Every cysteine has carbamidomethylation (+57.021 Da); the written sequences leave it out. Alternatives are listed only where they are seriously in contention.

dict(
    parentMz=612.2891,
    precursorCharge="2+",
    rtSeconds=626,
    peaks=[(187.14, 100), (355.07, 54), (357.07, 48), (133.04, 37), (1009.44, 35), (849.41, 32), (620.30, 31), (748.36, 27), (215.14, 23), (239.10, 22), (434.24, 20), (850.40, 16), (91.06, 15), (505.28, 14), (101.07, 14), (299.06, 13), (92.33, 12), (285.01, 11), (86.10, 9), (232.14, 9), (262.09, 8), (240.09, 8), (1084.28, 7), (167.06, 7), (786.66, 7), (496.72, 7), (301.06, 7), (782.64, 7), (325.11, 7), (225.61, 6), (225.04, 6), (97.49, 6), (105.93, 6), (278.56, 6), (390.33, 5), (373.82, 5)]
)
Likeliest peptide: TLCTQDATTGR
Assignment confidence: near certain
Elemental formula: C47H82N16O20S | Calculated monoisotopic mass: 1222.5612 Da | Error: +2.0 ppm | Bond coverage: 7 of 10 | Stretches of unproven order: T1-L2, G10-R11
Annotation:
mz,ion
187.14,a2+
133.04,imm C(cam)
1009.44,y9+
849.41,y8+
620.30,y6+
748.36,y7+
215.14,b2+
434.24,y4+
505.28,y5+
101.07,imm Q
86.10,imm L/I
232.14,y2+
262.09,internal CT

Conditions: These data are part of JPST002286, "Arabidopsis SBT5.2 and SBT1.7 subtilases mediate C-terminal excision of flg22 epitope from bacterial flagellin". The sample: organism: Arabidopsis thaliana; strain: Columbia; material: native 2D gel piece of submerged culture medium; genotype: wild type; medium: B5 liquid medium with 1% sucrose; extract: in-gel Lys-C/trypsin digest; in-gel activity: highest active spot. The protein sample was treated with trypsin for digestion. Measured on Q Exactive (HCD).